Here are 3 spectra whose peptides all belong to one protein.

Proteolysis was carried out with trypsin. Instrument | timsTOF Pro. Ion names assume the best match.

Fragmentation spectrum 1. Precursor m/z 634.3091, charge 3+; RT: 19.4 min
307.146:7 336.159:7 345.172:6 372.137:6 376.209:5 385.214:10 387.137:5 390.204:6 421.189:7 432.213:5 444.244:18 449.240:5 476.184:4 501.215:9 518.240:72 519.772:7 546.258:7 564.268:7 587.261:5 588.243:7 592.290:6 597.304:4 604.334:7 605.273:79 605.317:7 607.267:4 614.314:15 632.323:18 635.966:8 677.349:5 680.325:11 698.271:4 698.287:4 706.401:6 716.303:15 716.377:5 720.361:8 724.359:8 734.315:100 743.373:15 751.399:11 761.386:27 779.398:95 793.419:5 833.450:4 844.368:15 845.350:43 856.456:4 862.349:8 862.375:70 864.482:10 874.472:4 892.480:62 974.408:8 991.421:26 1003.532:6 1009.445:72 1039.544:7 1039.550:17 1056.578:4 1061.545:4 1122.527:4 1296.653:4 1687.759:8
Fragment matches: 307.15 -> y2 +C[Carbamidomethyl]K; 421.19 -> y3 +N; 518.24 -> y4 +P; 605.27 -> y5 +S; 734.32 -> y6 +E; 862.38 -> y7 +Q; 1009.45 -> y8 +F; 1122.53 -> y9 +I; 345.17 -> b3 +SKE; 444.24 -> b4 +V; 632.32 -> b6 +ST; 779.40 -> b7 +F; 390.20 -> b7(2+); 892.48 -> b8 +I; 1039.54 -> b9 +F; 1296.65 -> b11 +QE; 501.22 -> y4-NH3; 587.26 -> y5-H2O; 588.24 -> y5-NH3; 716.30 -> y6-H2O; 844.37 -> y7-H2O; 845.35 -> y7-NH3; 991.42 -> y8-H2O; 614.31 -> b6-H2O; 761.39 -> b7-H2O; 874.47 -> b8-H2O; 604.33 -> a6; 751.40 -> a7; 864.48 -> a8; 336.16 -> STF internal; 372.14 -> PNC[Carbamidomethyl] internal; 449.24 -> STFI internal
Top hit: SKEVSTFIFQESPNC[Carbamidomethyl]K
Conf.: 0.99

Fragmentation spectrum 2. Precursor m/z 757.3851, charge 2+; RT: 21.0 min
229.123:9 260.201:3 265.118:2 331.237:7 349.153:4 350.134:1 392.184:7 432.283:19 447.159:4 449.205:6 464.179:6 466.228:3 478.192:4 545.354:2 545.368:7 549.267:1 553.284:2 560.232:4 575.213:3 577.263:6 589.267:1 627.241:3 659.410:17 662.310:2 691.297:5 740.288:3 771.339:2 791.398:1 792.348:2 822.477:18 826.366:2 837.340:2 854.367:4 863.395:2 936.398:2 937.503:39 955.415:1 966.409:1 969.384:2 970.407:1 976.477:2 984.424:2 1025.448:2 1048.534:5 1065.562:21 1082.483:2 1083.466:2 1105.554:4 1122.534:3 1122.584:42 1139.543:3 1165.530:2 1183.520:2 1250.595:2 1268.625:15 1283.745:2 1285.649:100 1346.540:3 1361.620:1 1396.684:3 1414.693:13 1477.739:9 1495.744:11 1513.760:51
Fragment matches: 260.20 -> y2 +IK; 331.24 -> y3 +A; 432.28 -> y4 +T; 545.37 -> y5 +I; 659.41 -> y6 +N; 822.48 -> y7 +Y; 937.50 -> y8 +D; 1065.56 -> y9 +Q; 1122.58 -> y10 +G; 1285.65 -> y11 +Y; 1414.69 -> y12 +E; 392.18 -> b3 +VEY; 449.21 -> b4 +G; 577.26 -> b5 +Q; 1082.48 -> b9; 1048.53 -> y9-NH3; 1105.55 -> y10-NH3; 553.28 -> y10-NH3(2+); 1268.63 -> y11-NH3; 1396.68 -> y12-H2O; 560.23 -> b5-NH3; 837.34 -> b7-H2O; 1165.53 -> b10-H2O; 549.27 -> a5; 1513.76 -> prec; 349.15 -> YGQ internal; 350.13 -> EYG internal; 464.18 -> YGQD internal; 478.19 -> EYGQ internal
Top hit: VEYGQDYNITAIK
Conf.: 0.99

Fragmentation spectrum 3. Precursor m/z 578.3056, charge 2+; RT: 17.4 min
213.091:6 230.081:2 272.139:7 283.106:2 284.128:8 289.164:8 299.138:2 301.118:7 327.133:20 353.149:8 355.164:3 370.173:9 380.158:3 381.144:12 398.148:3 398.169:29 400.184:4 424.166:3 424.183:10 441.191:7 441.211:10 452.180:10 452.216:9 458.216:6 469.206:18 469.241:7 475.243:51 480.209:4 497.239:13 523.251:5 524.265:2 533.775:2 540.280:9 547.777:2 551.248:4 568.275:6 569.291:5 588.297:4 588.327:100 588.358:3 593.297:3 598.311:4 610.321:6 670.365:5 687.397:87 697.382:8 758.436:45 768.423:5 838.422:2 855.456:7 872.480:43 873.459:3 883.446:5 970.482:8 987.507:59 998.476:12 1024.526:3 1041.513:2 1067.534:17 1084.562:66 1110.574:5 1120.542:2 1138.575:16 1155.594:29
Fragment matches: 289.16 -> y2 +NR; 475.24 -> y3 +W; 588.33 -> y4 +I; 687.40 -> y5 +V; 758.44 -> y6 +A; 872.48 -> y7 +N; 987.51 -> y8 +D; 1084.56 -> y9 +P; 284.13 -> b3 +APD; 398.17 -> b4 +N; 469.21 -> b5 +A; 568.28 -> b6 +V; 272.14 -> y2-NH3; 458.22 -> y3-NH3; 670.37 -> y5-NH3; 855.46 -> y7-NH3; 970.48 -> y8-NH3; 1067.53 -> y9-NH3; 533.78 -> y9-H2O(2+); 380.16 -> b4-H2O; 381.14 -> b4-NH3; 452.18 -> b5-NH3; 551.25 -> b6-NH3; 370.17 -> a4; 441.21 -> a5; 540.28 -> a6; 569.29 -> prec-H2O(2+); 1155.59 -> prec; 230.08 -> DN internal; 301.12 -> DNA internal; 327.13 -> PDN internal; 400.18 -> DNAV internal; 497.24 -> PDNAV internal; 610.32 -> PDNAVI internal
Top hit: APDNAVIWNR
Conf.: 0.90

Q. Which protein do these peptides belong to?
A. S15 sporozoite-expressed protein (PBANKA_1422900, A0A509AUC3).

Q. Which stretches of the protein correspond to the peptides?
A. APDNAVIWNR (18-27), VEYGQDYNITAIK (265-277), SKEVSTFIFQESPNCK (324-339).

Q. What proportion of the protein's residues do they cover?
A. They cover 39 of 393 residues (10%).